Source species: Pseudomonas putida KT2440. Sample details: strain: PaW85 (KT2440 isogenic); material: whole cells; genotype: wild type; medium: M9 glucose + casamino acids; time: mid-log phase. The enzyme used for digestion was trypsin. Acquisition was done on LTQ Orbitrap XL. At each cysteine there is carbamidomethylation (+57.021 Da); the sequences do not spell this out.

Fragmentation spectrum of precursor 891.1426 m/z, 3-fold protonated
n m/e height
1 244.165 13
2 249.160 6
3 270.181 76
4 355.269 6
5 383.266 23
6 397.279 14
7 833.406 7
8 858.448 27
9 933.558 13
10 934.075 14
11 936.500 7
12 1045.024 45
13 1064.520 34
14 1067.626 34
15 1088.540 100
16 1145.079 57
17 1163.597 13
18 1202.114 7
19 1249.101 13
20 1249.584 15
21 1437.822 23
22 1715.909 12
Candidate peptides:
  VAVILSGCGVYDGAEIHESVITLLR, 90%
Calculated monoisotopic mass: 2670.4051 Da
Explained intensity: 76%
Bonds covered: 8 of 24
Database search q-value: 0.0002
Taxon: Pseudomonas putida
Fragment matches: 270.181 -> b3, 355.269 -> a4, 383.266 -> b4, 397.279 -> int AVIL, 858.448 -> y15 2+, 936.500 -> y17 2+, 1045.024 -> y19 2+, 1067.626 -> y9, 1088.540 -> y20 2+, 1145.079 -> y21 2+, 1437.822 -> y13, 1715.909 -> y15